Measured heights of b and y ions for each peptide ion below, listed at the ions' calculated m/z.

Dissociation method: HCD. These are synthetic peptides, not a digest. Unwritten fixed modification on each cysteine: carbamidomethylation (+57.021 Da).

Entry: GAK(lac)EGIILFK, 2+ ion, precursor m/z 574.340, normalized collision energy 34
(129.066,212) = b2
(147.113,464) = y1
(294.181,719) = y2
(329.182,872) = b3
(407.265,541) = y3
(458.225,69) = b4
(510.310,231) = y8 2+
(515.246,34) = b5
(520.349,295) = y4
(628.330,67) = b6
(633.433,76) = y5
(690.455,884) = y6
(819.497,1000) = y7
(1019.614,260) = y8

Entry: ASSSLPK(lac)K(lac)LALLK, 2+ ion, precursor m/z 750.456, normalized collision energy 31
(147.113,183) = y1
(159.076,280) = b2
(246.108,11) = b3
(260.197,68) = y2
(333.140,78) = b4
(373.281,47) = y3
(444.318,70) = y4
(527.847,339) = y8 2+
(528.800,8) = b9 2+
(557.402,86) = y5
(584.389,7) = y9 2+
(671.421,10) = y11 2+
(757.518,32) = y6
(957.634,42) = y7
(1054.687,1000) = y8
(1167.771,39) = y9
(1240.715,7) = b11
(1254.803,30) = y10
(1341.835,8) = y11

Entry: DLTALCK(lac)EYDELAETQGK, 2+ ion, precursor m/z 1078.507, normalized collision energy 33
(147.113,133) = y1
(204.134,575) = y2
(229.118,576) = b2
(330.166,813) = b3
(401.203,912) = b4
(433.241,1000) = y4
(514.287,365) = b5
(562.283,594) = y5
(633.320,628) = y6
(746.404,437) = y7
(875.447,403) = y8
(990.474,589) = y9
(1153.537,879) = y10
(1282.580,781) = y11
(1482.696,560) = y12

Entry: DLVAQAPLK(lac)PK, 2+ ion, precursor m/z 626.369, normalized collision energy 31
(147.113,125) = y1
(229.118,1000) = b2
(244.166,302) = y2
(327.713,32) = y5 2+
(328.187,340) = b3
(399.224,120) = b4
(444.282,108) = y3
(462.779,9) = y8 2+
(512.313,3) = y9 2+
(527.282,25) = b5
(557.366,9) = y4
(598.320,46) = b6
(654.419,619) = y5
(725.456,402) = y6
(853.514,195) = y7
(924.551,452) = y8
(1008.572,2) = b9
(1023.620,52) = y9

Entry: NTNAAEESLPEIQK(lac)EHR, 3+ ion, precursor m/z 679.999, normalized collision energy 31
(175.119,215) = y1
(216.098,469) = b2
(312.178,147) = y2
(321.172,17) = y4 2+
(330.141,162) = b3
(401.178,148) = b4
(441.220,123) = y3
(441.743,32) = y6 2+
(472.215,33) = b5
(506.265,17) = y7 2+
(554.791,544) = y8 2+
(611.333,123) = y9 2+
(641.337,165) = y4
(654.849,70) = y10 2+
(719.370,85) = y11 2+
(769.395,116) = y5
(783.892,70) = y12 2+
(799.389,6) = b14 2+
(817.332,3) = b8
(819.410,221) = y13 2+
(854.929,45) = y14 2+
(882.479,145) = y6
(911.950,79) = y15 2+
(930.416,2) = b9
(1011.522,52) = y7
(1108.575,1000) = y8
(1156.512,4) = b11
(1221.659,23) = y9
(1308.691,79) = y10
(1437.733,7) = y11
(1566.776,20) = y12

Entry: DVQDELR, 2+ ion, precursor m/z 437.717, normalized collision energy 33
(175.119,772) = y1
(215.103,163) = b2
(288.203,555) = y2
(343.161,24) = b3
(417.246,423) = y3
(532.273,454) = y4
(660.331,1000) = y5

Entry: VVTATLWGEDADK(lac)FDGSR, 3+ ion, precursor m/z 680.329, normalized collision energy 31
(175.119,280) = y1
(199.144,562) = b2
(319.172,963) = y3
(371.229,125) = b4
(391.196,132) = y6 2+
(434.199,822) = y4
(448.709,73) = y7 2+
(472.277,96) = b5
(484.228,47) = y8 2+
(581.268,1000) = y5
(585.361,88) = b6
(606.262,95) = y10 2+
(634.773,34) = y11 2+
(727.813,97) = y12 2+
(771.440,116) = b7
(781.384,638) = y6
(828.461,38) = b8
(889.418,8) = b16 2+
(896.411,548) = y7
(957.504,10) = b9
(967.448,294) = y8
(970.455,60) = y17 2+
(1072.531,31) = b10
(1082.475,443) = y9
(1211.517,88) = y10
(1258.595,7) = b12
(1268.539,457) = y11
(1454.618,176) = y12
(1458.711,6) = b13
(1567.702,16) = y13
(1668.750,14) = y14

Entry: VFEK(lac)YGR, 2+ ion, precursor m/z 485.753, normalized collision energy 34
(175.119,279) = y1
(232.140,108) = y2
(247.144,106) = b2
(298.164,15) = y4 2+
(395.204,230) = y3
(436.219,53) = y6 2+
(595.320,449) = y4
(724.362,1000) = y5
(871.431,488) = y6

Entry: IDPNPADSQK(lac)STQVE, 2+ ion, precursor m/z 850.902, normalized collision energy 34
(148.060,592) = y1
(229.118,276) = b2
(247.129,1000) = y2
(440.214,305) = b4
(608.304,304) = b6
(723.331,193) = b7
(810.363,132) = b8
(938.421,197) = b9
(1138.537,404) = b10
(1225.570,141) = b11
(1261.591,134) = y11

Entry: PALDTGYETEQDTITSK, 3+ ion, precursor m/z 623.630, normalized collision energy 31
(147.113,1000) = y1
(169.097,465) = b2
(234.145,462) = y2
(275.166,331) = y5 2+
(282.181,175) = b3
(332.679,15) = y6 2+
(335.193,764) = y3
(396.709,123) = y7 2+
(397.208,822) = b4
(448.277,190) = y4
(461.230,25) = y8 2+
(498.256,176) = b5
(511.754,49) = y9 2+
(549.324,342) = y5
(555.277,653) = b6
(576.275,40) = y10 2+
(664.351,593) = y6
(686.317,7) = y12 2+
(718.341,418) = b7
(792.410,708) = y7
(886.415,77) = y16 2+
(921.452,370) = y8
(948.431,77) = b9
(1022.500,323) = y9
(1077.474,54) = b10
(1151.543,30) = y10
(1320.559,12) = b12
(1421.607,21) = b13

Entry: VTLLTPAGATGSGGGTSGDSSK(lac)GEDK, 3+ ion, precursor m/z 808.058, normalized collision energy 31
(147.113,754) = y1
(201.123,908) = b2
(262.140,796) = y2
(314.207,801) = b3
(324.664,43) = y5 2+
(391.182,283) = y3
(411.696,30) = y7 2+
(427.292,489) = b4
(448.204,763) = y4
(528.339,355) = b5
(541.236,155) = y10 2+
(591.760,178) = y11 2+
(620.270,298) = y12 2+
(648.320,342) = y5
(677.292,415) = y14 2+
(735.352,518) = y6
(822.384,586) = y7
(824.488,188) = b9
(899.390,100) = y20 2+
(937.411,137) = y8
(947.917,724) = y21 2+
(982.557,70) = b11
(994.432,869) = y9
(998.440,90) = y22 2+
(1081.464,1000) = y10
(1138.530,22) = b25 2+
(1182.512,431) = y11
(1183.632,31) = b14
(1239.534,222) = y12
(1296.555,24) = y13
(1353.576,139) = y14
(1440.609,45) = y15
(1497.630,42) = y16
(1598.678,20) = y17

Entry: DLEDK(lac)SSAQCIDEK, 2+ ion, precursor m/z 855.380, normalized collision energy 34
(147.113,740) = y1
(229.118,780) = b2
(276.155,224) = y2
(358.161,273) = b3
(391.182,721) = y3
(473.188,513) = b4
(504.266,1000) = y4

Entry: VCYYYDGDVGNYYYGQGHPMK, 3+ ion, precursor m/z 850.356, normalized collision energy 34
(147.113,187) = y1
(260.106,1000) = b2
(278.153,120) = y2
(375.206,641) = y3
(423.170,304) = b3
(459.219,21) = y8 2+
(512.265,94) = y4
(569.286,244) = y5
(586.233,64) = b4
(697.345,76) = y6
(754.366,580) = y7
(757.348,51) = y13 2+
(843.372,45) = y15 2+
(900.886,39) = y16 2+
(917.430,574) = y8
(982.418,33) = y17 2+
(1036.372,65) = b8
(1080.493,541) = y9
(1192.462,26) = b10
(1243.556,254) = y10
(1357.599,114) = y11
(1414.621,441) = y12
(1513.689,75) = y13
(1628.716,24) = y14
(1685.738,41) = y15
(1800.765,33) = y16

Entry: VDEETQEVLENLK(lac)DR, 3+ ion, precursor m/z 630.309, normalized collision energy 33
(175.119,524) = y1
(215.103,264) = b2
(290.146,306) = y2
(302.177,73) = y4 2+
(344.145,108) = b3
(473.188,179) = b4
(490.262,569) = y3
(603.346,295) = y4
(702.294,106) = b6
(717.389,848) = y5
(831.337,430) = b7
(846.432,975) = y6
(930.405,198) = b8
(959.516,1000) = y7
(1058.584,95) = y8
(1187.627,99) = y9